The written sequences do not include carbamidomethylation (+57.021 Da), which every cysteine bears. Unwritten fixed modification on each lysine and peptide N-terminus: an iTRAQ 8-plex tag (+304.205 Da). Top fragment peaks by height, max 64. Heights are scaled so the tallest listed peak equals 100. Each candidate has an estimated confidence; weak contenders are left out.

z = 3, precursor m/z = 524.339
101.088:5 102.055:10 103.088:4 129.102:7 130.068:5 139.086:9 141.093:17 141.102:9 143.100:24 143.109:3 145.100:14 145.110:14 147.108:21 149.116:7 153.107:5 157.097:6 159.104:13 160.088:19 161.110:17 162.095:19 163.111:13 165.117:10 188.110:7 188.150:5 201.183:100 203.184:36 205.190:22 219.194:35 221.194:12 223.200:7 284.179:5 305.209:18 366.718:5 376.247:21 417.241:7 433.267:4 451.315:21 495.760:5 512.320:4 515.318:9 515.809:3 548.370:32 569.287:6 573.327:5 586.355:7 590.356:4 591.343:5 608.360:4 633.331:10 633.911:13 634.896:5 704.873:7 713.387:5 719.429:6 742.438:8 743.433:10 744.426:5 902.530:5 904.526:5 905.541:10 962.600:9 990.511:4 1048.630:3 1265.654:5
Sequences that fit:
1. AGGTKPK	0.90
PTMs: only the fixed ones
Elemental formula: C49[13C]21H123N18[15N]3O18
Explained intensity: 15%
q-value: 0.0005
Order not shown by the fragments: G3-T4
Fragment matches:
101.088 5 ?
102.055 10 ?
103.088 4 ?
129.102 7 ?
130.068 5 ?
139.086 9 ?
141.093 17 ?
141.102 9 ?
143.100 24 ?
143.109 3 ?
145.100 14 ?
145.110 14 ?
147.108 21 ?
149.116 7 ?
153.107 5 ?
157.097 6 ?
159.104 13 ?
160.088 19 ?
161.110 17 ?
162.095 19 ?
163.111 13 ?
165.117 10 ?
188.110 7 ?
188.150 5 ?
201.183 100 ?
203.184 36 ?
205.190 22 ?
219.194 35 ?
221.194 12 ?
223.200 7 ?
284.179 5 ?
305.209 18 cleaved tag
366.718 5 ?
376.247 21 b1
417.241 7 ?
433.267 4 b2
451.315 21 y1
495.760 5 ?
512.320 4 b5++
515.318 9 ?
515.809 3 ?
548.370 32 y2
569.287 6 ?
573.327 5 b4-H2O
586.355 7 ?
590.356 4 ?
591.343 5 b4
608.360 4 ?
633.331 10 ?
633.911 13 ?
634.896 5 ?
704.873 7 ?
713.387 5 ?
719.429 6 ?
742.438 8 ?
743.433 10 ?
744.426 5 ?
902.530 5 ?
904.526 5 ?
905.541 10 ?
962.600 9 ?
990.511 4 ?
1048.630 3 ?
1265.654 5 ?

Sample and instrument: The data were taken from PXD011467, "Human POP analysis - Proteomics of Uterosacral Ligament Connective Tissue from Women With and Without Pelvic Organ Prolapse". Organism: Homo sapiens. The proteins were cleaved with trypsin. Acquisition instrument: Q Exactive.